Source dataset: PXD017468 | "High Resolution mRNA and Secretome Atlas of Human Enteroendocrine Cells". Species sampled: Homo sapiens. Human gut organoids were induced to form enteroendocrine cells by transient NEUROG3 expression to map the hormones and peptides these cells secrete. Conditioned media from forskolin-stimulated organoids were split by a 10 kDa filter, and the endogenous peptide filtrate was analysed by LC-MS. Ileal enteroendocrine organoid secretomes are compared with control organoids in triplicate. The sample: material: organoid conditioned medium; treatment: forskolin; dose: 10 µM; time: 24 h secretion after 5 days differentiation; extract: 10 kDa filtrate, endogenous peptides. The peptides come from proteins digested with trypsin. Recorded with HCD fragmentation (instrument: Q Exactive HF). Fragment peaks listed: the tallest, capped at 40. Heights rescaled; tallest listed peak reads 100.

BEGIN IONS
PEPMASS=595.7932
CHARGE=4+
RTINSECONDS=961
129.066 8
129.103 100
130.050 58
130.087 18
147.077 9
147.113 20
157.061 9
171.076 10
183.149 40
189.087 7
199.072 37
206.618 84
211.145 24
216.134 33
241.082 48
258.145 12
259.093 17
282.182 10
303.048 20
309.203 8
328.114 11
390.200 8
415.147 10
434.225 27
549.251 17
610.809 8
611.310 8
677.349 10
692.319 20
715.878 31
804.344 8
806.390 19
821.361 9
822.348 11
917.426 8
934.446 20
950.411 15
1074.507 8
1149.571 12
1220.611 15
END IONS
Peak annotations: {"147.113": "y1 +K", "434.225": "y4 +GTE", "549.251": "y5 +D", "677.349": "y6 +K", "806.390": "y7 +E", "934.446": "y8 +Q", "1149.571": "y10 +SK", "1220.611": "y11 +A", "610.809": "y11++", "715.878": "y13++ +PL", "130.050": "b1 +[+42.0106]-S", "259.093": "b2 +E", "822.348": "b8", "950.411": "b9 +Q", "611.310": "b17+++", "129.103": "y1-H2O", "130.087": "y1-NH3", "258.145": "y2-H2O", "917.426": "y8-NH3", "241.082": "b2-H2O", "328.114": "b3-H2O", "415.147": "b4-H2O", "804.344": "b8-H2O", "183.149": "internal-PL-CO", "211.145": "internal-PL", "216.134": "internal-SK", "282.182": "internal-PLA", "390.200": "internal-SSSK"}
Likeliest peptide: [+42.0106]-SESSSKSSQPLASKQEKDGTEK - near certain
Precursor mass error: +1.5 ppm; Explained intensity: 73%; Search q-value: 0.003; From protein: High mobility group protein HMG-I/HMG-Y (HMGA1, P17096); Order not fixed by the main ion series: S3-S8, P10-L11, S13-K14, G19-E21